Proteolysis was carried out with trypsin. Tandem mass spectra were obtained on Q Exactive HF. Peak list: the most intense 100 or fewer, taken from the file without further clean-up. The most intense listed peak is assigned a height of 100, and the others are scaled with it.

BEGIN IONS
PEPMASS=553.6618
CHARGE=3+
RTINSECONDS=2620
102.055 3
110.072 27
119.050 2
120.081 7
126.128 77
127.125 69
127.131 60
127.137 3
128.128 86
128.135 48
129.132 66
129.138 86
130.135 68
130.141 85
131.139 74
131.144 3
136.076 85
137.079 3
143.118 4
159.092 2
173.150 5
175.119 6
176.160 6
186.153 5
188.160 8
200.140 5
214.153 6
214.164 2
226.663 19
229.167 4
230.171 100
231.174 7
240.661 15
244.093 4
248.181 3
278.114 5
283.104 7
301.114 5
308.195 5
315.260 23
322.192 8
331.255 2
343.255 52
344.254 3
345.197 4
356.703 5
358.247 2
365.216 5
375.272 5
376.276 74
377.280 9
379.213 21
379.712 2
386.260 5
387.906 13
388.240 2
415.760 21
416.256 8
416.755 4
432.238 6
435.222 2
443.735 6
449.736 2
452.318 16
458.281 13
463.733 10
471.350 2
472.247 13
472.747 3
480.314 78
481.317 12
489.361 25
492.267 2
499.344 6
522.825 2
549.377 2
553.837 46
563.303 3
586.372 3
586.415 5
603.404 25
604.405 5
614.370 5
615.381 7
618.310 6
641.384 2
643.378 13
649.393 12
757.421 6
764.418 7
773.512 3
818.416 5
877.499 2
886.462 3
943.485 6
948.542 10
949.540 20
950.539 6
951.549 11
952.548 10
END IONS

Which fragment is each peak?
376.28: y1, 489.36: y2, 603.40: y3, 773.51: y5, 343.26: b1, 480.31: b2, 240.66: b2++, 643.38: b3, 322.19: b3++, 757.42: b4, 379.21: b4++, 886.46: b5, 443.74: b5++, 943.49: b6, 472.25: b6++, 471.35: y2-H2O, 586.37: y3-NH3, 435.22: b5-NH3++, 463.73: b6-NH3++, 315.26: a1, 452.32: a2, 615.38: a3, 244.09: int. NE, 278.11: int. YN, 283.10: int. NEG-H2O, 301.11: int. NEG, 102.06: imm. E, 110.07: imm. H, 136.08: imm. Y, 230.17: cleaved tag, 126.13: reporter, 127.13: reporter, 127.13: reporter, 127.14: reporter, 128.13: reporter, 128.14: reporter, 129.13: reporter, 129.14: reporter, 130.14: reporter, 130.14: reporter, 131.14: reporter, 131.14: reporter, 137.08: imm. Y M+1, 231.17: cleaved tag M+1, 377.28: y1 M+1, 379.71: b4++ M+1, 472.75: b6++ M+1, 481.32: b2 M+1, 604.41: y3 M+1

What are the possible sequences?
#1 [+229.1629]-LHYNEGLNIK[+229.1629] (confident)

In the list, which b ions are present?
b1, b2, b3, b4, b5 and b6.